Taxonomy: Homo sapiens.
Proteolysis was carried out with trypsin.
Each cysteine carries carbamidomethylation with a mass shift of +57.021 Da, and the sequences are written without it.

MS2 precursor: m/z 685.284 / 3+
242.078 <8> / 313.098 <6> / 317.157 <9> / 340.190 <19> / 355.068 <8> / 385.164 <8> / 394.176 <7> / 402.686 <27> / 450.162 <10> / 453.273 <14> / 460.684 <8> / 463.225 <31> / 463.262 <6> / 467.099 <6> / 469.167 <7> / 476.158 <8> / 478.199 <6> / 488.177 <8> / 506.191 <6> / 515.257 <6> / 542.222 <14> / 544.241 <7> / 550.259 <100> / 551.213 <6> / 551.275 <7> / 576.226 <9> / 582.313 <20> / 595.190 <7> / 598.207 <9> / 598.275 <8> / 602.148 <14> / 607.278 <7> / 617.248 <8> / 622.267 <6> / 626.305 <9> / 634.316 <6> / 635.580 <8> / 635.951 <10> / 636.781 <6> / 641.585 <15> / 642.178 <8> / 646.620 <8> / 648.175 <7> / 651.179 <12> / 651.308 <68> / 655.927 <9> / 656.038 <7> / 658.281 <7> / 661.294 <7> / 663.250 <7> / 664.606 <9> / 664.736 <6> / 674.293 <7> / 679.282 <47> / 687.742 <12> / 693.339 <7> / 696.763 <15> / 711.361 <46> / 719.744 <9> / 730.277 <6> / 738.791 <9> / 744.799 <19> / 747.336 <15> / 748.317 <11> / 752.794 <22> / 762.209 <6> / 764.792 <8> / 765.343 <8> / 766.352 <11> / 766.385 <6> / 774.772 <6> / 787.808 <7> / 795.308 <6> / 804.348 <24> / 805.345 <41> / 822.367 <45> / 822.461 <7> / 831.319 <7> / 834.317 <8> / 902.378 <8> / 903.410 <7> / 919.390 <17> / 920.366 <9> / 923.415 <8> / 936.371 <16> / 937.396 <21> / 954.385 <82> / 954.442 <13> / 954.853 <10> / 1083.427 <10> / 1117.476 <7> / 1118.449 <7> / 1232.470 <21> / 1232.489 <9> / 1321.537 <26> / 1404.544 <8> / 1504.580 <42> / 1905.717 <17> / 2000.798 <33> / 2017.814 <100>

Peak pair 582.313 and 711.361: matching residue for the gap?
The observed gap, 129.048, agrees with the residue mass of glutamate (E), 129.043.

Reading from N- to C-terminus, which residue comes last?
The residue is arginine (R).

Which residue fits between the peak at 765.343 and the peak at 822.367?
The gap is 57.024, which matches glycine (G), residue mass 57.021.

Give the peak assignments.
317.157 y6-H2O^2 | 340.190 b3 | 402.686 y8-H2O^2 | 450.162 YDGN internal | 453.273 b4 | 460.684 y9-NH3^2 | 463.225 y4 | 542.222 y10-NH3^2 | 550.259 y5 | 582.313 b5 | 598.275 PEIEE internal | 651.308 y6 | 663.250 y11-H2O^2 | 679.282 p-H2O^3 | 693.339 b6-H2O | 711.361 b6 | 747.336 y7-H2O | 748.317 y7-NH3 | 765.343 y7 | 804.348 y8-H2O | 805.345 y8-NH3 | 822.367 y8 | 919.390 y9-H2O | 920.366 y9-NH3 | 936.371 b7-H2O | 937.396 y9 | 954.385 b7 | 1083.427 y10-NH3 | 1232.470 b9 | 1504.580 b12

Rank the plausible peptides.
LPEIEEY(+79.97)YDGNTSSNSR
Assignment confidence: 0.99

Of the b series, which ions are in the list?
b3, b4, b5, b6, b7, b9 and b12.

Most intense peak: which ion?
m/z 550.259 is due to y5, that is, the last 5 residues (SSNSR), charge 1+.

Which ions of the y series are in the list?
y4, y5, y6, y7, y8 and y9.

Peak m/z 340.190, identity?
Identity of m/z 340.190: b3 - the first 3 residues (LPE), charge 1+.